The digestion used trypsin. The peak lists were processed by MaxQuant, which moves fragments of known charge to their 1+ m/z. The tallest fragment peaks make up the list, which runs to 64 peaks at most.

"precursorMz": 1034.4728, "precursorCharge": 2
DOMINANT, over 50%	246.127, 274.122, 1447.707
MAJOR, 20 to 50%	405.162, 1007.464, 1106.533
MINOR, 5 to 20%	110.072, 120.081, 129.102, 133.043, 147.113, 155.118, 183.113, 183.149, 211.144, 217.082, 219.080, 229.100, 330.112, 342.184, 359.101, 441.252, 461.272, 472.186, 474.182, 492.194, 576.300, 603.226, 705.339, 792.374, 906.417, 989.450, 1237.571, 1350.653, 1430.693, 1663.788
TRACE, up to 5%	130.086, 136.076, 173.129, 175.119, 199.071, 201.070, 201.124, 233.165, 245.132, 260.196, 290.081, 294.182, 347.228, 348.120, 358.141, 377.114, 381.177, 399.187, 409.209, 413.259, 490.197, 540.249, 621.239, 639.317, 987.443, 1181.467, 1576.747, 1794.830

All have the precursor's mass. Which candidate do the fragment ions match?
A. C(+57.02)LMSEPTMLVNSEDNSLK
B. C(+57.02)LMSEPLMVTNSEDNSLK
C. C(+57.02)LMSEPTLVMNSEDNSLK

B, C(+57.02)LMSEPLMVTNSEDNSLK.

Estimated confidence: high, 99%
Annotation:
m/z 129.102: y1-H2O
m/z 130.086: y1-NH3
m/z 133.043: a1
m/z 147.113: y1
m/z 173.129: internal-VT-CO
m/z 183.113: internal-VT-H2O
m/z 183.149: internal-PL-CO
m/z 199.071: internal-SE-H2O
m/z 201.070: internal-MS-H2O
m/z 201.124: internal-VT
m/z 211.144: internal-PL
m/z 217.082: internal-SE
m/z 219.080: internal-MS
m/z 245.132: internal-LM
m/z 246.127: a2
m/z 260.196: y2
m/z 274.122: b2
m/z 330.112: internal-MSE-H2O
m/z 342.184: internal-PLM
m/z 347.228: y3
m/z 348.120: internal-MSE
m/z 405.162: b3
m/z 441.252: internal-PLMV
m/z 461.272: y4
m/z 474.182: b4-H2O
m/z 492.194: b4
m/z 576.300: y5
m/z 603.226: b5-H2O
m/z 621.239: b5
m/z 705.339: y6
m/z 792.374: y7
m/z 906.417: y8
m/z 989.450: y9-H2O
m/z 1007.464: y9
m/z 1106.533: y10
m/z 1237.571: y11
m/z 1350.653: y12
m/z 1430.693: y13-NH3
m/z 1447.707: y13
m/z 1576.747: y14
m/z 1663.788: y15
m/z 1794.830: y16